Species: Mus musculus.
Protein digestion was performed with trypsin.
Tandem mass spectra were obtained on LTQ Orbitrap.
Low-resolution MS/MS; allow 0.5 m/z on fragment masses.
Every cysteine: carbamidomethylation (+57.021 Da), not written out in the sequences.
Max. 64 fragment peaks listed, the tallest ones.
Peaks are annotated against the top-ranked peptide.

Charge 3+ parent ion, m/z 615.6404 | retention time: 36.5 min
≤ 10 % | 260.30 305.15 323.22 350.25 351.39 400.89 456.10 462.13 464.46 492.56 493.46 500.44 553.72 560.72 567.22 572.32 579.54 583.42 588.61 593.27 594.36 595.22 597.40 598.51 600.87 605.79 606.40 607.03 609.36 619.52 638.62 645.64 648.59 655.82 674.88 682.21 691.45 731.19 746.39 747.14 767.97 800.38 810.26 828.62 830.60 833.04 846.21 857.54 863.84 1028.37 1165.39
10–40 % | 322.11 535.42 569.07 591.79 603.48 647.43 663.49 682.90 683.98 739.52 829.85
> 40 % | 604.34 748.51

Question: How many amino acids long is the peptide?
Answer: The peptide has 15 residues.

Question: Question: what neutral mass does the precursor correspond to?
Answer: 1843.899 Da, obtained as 3 × (m/z − 1.00728).

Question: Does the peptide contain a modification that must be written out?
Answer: Reportable modification: yes; a heavy SILAC label on R15.

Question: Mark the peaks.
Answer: y4 at 464.46, y5 +A at 535.42, y6 +Q at 663.49, y7++ +H at 400.89, y9++ +AQ at 500.44, y10++ +H at 569.07, y11++ +T at 619.52, y12++ +E at 683.98, y13++ +E at 748.51, y14++ +Y at 829.85, b2 +WY at 350.25, b9++ at 591.79, b10++ +Q at 655.82, b14++ at 833.04, a2 at 322.11

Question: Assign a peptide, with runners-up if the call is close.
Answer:
  WYEETHAQHQALGIR(+6) - 99%

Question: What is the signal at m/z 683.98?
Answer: Ion y12++ is the peak at m/z 683.98: the last 12 residues (ETHAQHQALGIR), charge 2+.

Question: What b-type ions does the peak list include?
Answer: b2, b9, b10 and b14.

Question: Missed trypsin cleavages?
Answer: None.